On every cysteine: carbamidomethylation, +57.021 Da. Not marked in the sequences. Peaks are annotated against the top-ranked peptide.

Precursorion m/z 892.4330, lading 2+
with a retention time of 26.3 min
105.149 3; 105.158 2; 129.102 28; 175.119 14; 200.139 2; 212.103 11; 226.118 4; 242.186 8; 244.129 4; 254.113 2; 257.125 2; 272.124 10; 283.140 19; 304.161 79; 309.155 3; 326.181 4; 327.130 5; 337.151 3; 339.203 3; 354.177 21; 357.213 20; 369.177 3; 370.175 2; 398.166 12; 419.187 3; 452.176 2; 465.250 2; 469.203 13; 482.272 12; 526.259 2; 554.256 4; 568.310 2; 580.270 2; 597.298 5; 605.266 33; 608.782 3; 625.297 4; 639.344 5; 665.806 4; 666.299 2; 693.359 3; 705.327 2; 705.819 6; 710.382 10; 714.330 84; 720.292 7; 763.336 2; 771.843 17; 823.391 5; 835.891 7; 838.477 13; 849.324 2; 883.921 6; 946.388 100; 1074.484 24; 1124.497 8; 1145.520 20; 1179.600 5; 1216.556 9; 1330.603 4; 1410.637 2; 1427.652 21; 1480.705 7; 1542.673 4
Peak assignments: 175.119: y(1); 200.139: internal AK; 212.103: internal PN; 242.186: b(2); 244.129: internal KD; 257.125: internal NAA; 283.140: internal PNA; 304.161: y(2); 327.130: internal DPN; 339.203: b(3)-H2O; 354.177: internal PNAA; 357.213: b(3); 398.166: internal DPNA; 419.187: y(3); 482.272: internal PNAAK; 568.310: b(5); 605.266: y(4); 608.782: y(10) 2+; 639.344: b(6); 665.806: y(11) 2+; 693.359: b(7)-NH3; 705.327: y(12)-H2O 2+; 705.819: y(12)-NH3 2+; 710.382: b(7); 714.330: y(12) 2+; 720.292: y(5); 763.336: y(13)-NH3 2+; 771.843: y(13) 2+; 835.891: y(14) 2+; 838.477: b(8); 883.921: prec-NH3 2+; 946.388: y(7); 1074.484: y(8); 1145.520: y(9); 1179.600: b(11); 1216.556: y(10); 1330.603: y(11); 1410.637: y(12)-NH3; 1427.652: y(12); 1480.705: b(13); 1542.673: y(13)
Hits:
  IKDPNAAKPEDWDER, probability 0.99
Mods: none
Precursor mass error: -1.2 ppm
Explained intensity: 85%
Cleavages seen: 13 of 14
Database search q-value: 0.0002
Observed mass: 1782.851 Da
Residues whose order the peaks leave open: P9-E10

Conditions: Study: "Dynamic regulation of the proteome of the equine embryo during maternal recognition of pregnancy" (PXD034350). Sample organism: Equus caballus. Protease for the digest: trypsin. Spectra were acquired by HCD fragmentation; the instrument was Q Exactive HF.